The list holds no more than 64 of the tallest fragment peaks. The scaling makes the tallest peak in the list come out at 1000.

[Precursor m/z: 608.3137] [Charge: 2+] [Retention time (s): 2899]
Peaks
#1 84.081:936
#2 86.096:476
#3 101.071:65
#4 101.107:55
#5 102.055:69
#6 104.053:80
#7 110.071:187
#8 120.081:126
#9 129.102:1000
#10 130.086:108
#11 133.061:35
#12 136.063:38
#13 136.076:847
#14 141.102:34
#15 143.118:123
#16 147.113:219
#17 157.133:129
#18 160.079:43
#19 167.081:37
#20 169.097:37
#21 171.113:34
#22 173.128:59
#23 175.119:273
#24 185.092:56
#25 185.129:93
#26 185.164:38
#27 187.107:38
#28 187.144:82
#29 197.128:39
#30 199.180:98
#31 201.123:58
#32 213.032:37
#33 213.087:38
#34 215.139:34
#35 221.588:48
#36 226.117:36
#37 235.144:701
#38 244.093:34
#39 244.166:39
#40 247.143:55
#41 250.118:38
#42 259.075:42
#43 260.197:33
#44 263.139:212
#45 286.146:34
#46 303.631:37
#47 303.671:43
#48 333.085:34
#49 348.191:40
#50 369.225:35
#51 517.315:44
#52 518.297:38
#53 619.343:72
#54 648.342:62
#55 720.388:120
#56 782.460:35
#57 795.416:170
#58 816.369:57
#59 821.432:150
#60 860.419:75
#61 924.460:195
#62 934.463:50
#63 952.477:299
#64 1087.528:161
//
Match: KYEFMTIQR (0.99)
Mods: none
Elemental formula: C55H86N14O15S
Explained intensity: 42%
Bonds covered: 6 of 8
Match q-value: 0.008
Order not fixed by the main ion series: T6-Q8
Peak labels:
175.119: y1
517.315: y4
648.342: y5
795.416: y6
924.460: y7
1087.528: y8
286.146: y2-NH3
101.107: a1
84.081: imm. K-NH3
86.096: imm. L/I
101.071: imm. Q
102.055: imm. E
104.053: imm. M
120.081: imm. F
136.076: imm. Y

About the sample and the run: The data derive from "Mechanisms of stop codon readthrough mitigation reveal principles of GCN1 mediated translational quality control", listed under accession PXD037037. Organisms in this study: Caenorhabditis elegans and Homo sapiens. Protein digestion was performed with trypsin. Mass spectrometer: Q Exactive HF. Fragmentation method: HCD.